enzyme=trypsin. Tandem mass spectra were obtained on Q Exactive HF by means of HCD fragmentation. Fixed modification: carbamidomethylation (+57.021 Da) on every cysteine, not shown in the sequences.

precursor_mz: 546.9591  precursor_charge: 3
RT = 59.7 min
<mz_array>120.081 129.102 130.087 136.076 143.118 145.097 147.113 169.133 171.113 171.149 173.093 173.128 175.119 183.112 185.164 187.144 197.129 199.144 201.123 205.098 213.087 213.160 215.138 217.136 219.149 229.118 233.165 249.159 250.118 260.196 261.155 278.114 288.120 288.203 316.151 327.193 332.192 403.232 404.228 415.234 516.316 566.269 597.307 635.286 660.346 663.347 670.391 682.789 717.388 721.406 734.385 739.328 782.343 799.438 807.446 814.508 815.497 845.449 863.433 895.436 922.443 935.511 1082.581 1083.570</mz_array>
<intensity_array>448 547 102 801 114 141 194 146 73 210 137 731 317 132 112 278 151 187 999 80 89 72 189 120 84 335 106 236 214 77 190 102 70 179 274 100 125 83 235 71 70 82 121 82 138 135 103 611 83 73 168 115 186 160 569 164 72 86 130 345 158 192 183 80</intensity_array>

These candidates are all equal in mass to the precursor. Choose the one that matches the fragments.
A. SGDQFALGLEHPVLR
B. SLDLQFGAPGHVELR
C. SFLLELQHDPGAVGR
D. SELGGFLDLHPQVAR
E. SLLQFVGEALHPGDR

B.

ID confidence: 0.99
Peak annotations:
120.081  imm. F
173.128  a2
175.119  y1
183.112  b2-H2O
201.123  b2
288.203  y2
316.151  b3
327.193  y5 2+
404.228  y7 2+
516.316  y4
597.307  y11-NH3 2+
807.446  y7
935.511  y9
1082.581  y10